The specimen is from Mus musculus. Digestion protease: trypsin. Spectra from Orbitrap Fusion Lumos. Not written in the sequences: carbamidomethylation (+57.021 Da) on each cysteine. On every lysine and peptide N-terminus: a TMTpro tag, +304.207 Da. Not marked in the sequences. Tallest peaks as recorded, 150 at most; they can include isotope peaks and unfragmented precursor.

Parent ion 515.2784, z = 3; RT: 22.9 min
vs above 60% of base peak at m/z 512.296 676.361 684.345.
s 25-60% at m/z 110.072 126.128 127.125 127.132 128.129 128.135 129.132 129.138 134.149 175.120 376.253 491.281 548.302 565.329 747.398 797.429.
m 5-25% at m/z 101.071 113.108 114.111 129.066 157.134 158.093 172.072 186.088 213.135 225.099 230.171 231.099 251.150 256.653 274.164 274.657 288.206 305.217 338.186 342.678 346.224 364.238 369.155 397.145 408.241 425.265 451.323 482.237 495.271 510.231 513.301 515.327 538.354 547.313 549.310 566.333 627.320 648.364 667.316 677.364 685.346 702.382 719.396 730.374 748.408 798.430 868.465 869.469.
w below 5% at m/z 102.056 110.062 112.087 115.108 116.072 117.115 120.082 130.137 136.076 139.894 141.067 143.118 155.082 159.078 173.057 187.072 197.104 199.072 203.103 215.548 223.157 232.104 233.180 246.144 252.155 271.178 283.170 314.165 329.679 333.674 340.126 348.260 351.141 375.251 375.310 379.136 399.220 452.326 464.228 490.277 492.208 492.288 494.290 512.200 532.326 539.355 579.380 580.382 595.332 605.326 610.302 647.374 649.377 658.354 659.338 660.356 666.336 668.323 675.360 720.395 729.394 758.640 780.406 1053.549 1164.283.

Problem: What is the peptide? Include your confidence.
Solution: ADGQALGDSHLR
Certainty: confident, 99%

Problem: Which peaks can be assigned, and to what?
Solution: 684.35 y6, 676.36 b4, 512.30 y4, 491.28 b2, 548.30 b3, 126.13 reporter ion, 797.43 y7, 747.40 b5, 128.14 reporter ion, 129.14 reporter ion, 376.25 b1, 175.12 y1, 129.13 reporter ion, 110.07 imm. H, 128.13 reporter ion, 127.13 reporter ion, 127.13 reporter ion, 134.15 reporter ion, 648.36 a4, 685.35 y6 M+1, 868.47 y8, 101.07 imm. Q, 627.32 y5, 677.36 b4 M+1, 513.30 y4 M+1, 667.32 y6-NH3, 251.15 int. HL, 397.15 int. GDSH, 305.22 intact tag, 798.43 y7 M+1, 408.24 y3-NH3, 730.37 b5-NH3, 225.10 int. SH, 495.27 y4-NH3, 288.21 y2, 256.65 y4 2+, 342.68 y6 2+, 425.27 y3, 748.41 b5 M+1, 186.09 int. GQ, 549.31 b3 M+1, 869.47 y8 M+1, 158.09 y1-NH3, 213.14 y3 2+, 338.19 int. SHL, 348.26 a1, 780.41 y7-NH3, 666.34 y6-H2O, 223.16 int. HL-CO, 399.22 y7 2+, 271.18 y2-NH3, 314.17 y5 2+, 494.29 y4-H2O, 659.34 b4-NH3, 492.29 b2 M+1, 340.13 int. DSH, 729.39 b5-H2O, 668.32 y6-NH3 M+1, 610.30 y5-NH3, 252.16 int. HL M+1, 333.67 y6-H2O 2+, 173.06 int. DG, 197.10 int. SH-CO, 658.35 b4-H2O, 112.09 imm. R-NH3, 130.14 reporter ion, 1053.55 y10

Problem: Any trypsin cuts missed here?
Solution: It has none.

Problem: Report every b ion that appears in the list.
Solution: b1, b2, b3, b4 and b5.

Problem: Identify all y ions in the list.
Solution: y1, y2, y3, y4, y5, y6, y7, y8 and y10.